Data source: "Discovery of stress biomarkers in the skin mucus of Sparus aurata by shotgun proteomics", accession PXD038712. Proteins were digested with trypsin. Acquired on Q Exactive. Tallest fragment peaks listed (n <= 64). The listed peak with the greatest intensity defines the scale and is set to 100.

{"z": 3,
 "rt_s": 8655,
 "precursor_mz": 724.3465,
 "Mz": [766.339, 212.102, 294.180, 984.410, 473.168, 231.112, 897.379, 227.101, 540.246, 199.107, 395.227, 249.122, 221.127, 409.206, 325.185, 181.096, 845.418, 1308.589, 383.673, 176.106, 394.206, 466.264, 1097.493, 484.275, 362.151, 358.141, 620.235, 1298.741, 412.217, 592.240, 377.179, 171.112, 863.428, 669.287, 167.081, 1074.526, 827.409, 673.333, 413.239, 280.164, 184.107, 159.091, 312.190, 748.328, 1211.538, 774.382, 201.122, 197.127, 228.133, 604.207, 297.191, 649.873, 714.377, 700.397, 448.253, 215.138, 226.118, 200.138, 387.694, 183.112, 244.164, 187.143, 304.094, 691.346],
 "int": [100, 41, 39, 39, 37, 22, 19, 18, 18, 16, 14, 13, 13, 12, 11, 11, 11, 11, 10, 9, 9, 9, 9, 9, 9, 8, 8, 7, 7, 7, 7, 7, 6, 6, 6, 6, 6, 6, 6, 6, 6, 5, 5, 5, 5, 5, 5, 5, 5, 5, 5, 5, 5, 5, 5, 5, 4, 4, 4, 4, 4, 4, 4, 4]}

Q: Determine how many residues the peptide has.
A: Length: 19 residues.

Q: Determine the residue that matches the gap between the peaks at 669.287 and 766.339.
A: A gap of 97.052 fits proline (P), residue mass 97.053.

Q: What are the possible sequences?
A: {"FTMPTITAPNISMPEMDFK": "99%"}

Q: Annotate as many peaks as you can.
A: {"y6": 766.339, "int. PN": 212.102, "y2": 294.180, "y8": 984.410, "int. PEMD": 473.168, "b2-18": 231.112, "y7": 897.379, "int. PE": 227.101, "y4": 540.246, "int. PT": 199.107, "b2": 249.122, "a2": 221.127, "y3": 409.206, "int. PNI": 325.185, "int. PT-18": 181.096, "b8-18": 845.418, "y11": 1308.589, "y6^2": 383.673, "y9": 1097.493, "int. PTITA": 484.275, "b3-18": 362.151, "int. MPE": 358.141, "int. PEMDF": 620.235, "int. PNIS": 412.217, "int. PT-28": 171.112, "b8": 863.428, "y5": 669.287, "b10": 1074.526, "b6-18": 673.333, "int. PTIT": 413.239, "int. PN-28": 184.107, "int. PTI": 312.190, "y6-18": 748.328, "y10": 1211.538, "b7-18": 774.382, "int. IS": 201.122, "int. TI-18": 197.127, "int. NI": 228.133, "int. TI": 215.138, "int. NI-28": 200.138, "int. IS-18": 183.112, "int. TI-28": 187.143, "b6": 691.346}

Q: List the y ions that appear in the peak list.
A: y2, y3, y4, y5, y6, y7, y8, y9, y10 and y11.

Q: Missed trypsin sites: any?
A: Zero missed sites.

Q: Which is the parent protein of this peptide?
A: AHNAK nucleoprotein (AHNAK, A0A671VWS5), residues 1039 to 1057.

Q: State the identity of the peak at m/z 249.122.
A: The identity of the m/z 249.122 peak is b2: the first 2 residues (FT), charge 1+.